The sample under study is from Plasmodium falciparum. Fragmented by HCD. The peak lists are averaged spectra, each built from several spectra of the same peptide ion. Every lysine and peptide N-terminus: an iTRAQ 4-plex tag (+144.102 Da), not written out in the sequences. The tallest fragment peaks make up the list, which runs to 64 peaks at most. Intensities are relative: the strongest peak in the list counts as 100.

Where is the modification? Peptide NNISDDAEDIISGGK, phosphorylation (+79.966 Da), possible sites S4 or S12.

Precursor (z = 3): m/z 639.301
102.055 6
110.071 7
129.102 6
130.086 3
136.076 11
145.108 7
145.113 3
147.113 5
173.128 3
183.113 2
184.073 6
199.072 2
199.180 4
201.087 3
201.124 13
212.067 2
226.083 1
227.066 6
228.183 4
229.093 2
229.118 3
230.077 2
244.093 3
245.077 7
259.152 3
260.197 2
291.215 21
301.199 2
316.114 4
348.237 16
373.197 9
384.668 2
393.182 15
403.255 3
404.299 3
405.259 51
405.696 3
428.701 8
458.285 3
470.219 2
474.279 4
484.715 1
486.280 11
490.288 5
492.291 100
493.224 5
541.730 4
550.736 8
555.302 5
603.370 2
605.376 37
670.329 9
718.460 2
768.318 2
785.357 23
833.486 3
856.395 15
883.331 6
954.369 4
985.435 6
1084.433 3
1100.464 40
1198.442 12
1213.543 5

S4 is the site: NNIS[+79.9663]DDAEDIISGGK. y4 at 492.291, y5 at 605.376 and b9 at 1198.442 will fit S4 but will not fit S12.

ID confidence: 99%
Interpreted peaks: 291.215: y1, 348.237: y2, 405.259: y3, 492.291: y4, 605.376: y5, 718.460: y6, 833.486: y7, 259.152: b1, 373.197: b2, 486.280: b3, 883.331: b6, 954.369: b7, 1198.442: b9, 474.279: y4-18, 555.302: b4-98, 670.329: b5-98, 785.357: b6-98, 856.395: b7-98, 985.435: b8-98, 1100.464: b9-98, 1213.543: b10-98, 458.285: a3, 173.128: int IS-28, 183.113: int IS-18, 201.087: int AE, 201.124: int IS, 227.066: int ED-18, 229.118: int DI, 245.077: int ED, 316.114: int DAE, 102.055: Imm-E, 145.108: cleaved tag